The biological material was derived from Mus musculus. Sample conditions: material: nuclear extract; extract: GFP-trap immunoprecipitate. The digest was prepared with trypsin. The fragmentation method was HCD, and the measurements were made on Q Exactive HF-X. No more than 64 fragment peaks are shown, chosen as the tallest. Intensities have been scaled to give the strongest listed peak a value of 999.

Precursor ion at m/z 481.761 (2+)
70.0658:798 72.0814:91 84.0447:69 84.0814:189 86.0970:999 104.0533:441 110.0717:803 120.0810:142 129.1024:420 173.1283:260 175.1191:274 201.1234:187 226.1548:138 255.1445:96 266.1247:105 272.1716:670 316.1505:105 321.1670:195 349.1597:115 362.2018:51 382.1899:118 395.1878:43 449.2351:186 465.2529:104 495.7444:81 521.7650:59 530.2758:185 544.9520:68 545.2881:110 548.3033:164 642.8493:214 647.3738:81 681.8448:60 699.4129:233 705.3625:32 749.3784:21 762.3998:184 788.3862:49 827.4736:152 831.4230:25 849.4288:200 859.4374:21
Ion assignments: 362.20 is y3 +SQK | 449.24 is y4 +S | 548.30 is y5 +V | 647.37 is y6 +V | 762.40 is y7 +D | 849.43 is y8 +S | 201.12 is b2 +LS | 316.15 is b3 +D | 129.10 is y1-H2O | 831.42 is y8-H2O | 173.13 is a2 | 72.08 is imm(V) | 84.04 is imm(Q-NH3) | 84.08 is imm(K-NH3) | 86.10 is imm(L/I)
Matches:
- LSDVVSSQK - very high, 99%
PTMs: none
Cleavages seen: 6 of 8
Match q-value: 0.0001
Species: Mus musculus
Stretches of unproven order: S7-K9